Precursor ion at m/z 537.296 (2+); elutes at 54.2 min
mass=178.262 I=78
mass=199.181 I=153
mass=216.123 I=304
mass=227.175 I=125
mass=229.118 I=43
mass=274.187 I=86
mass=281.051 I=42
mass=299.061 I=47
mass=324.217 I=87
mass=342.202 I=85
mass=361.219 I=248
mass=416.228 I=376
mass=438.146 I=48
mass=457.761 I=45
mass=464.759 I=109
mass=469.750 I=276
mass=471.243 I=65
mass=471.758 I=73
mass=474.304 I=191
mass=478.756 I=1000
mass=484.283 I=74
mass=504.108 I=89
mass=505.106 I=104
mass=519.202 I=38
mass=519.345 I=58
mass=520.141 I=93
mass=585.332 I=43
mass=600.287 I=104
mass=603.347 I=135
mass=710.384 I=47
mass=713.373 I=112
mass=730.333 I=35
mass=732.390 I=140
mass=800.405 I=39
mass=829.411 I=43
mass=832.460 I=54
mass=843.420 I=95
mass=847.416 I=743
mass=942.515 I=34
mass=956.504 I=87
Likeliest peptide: LLDEEISRV
Certainty: secure
Molecular formula: C46H80N12O17 | Calculated mass: 1072.5764 Da | Intensity explained: 66% | Bond coverage: 7 of 8 | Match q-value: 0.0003 | Measured neutral mass: 1072.577 Da
Fragment assignments: 199.181 -> a2, 227.175 -> b2, 229.118 -> int LD, 274.187 -> y2, 342.202 -> b3, 361.219 -> y3, 469.750 -> b8-H2O²⁺, 471.243 -> b4, 474.304 -> y4, 478.756 -> b8²⁺, 585.332 -> y5-H2O, 600.287 -> b5, 603.347 -> y5, 713.373 -> b6, 732.390 -> y6, 800.405 -> b7, 829.411 -> y7-H2O, 847.416 -> y7, 956.504 -> b8

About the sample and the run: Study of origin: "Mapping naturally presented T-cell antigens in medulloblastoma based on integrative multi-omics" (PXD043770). The sample originates from Homo sapiens. Proteolytic digestion was not part of the sample preparation. Data were collected with CID fragmentation on Orbitrap Fusion Lumos.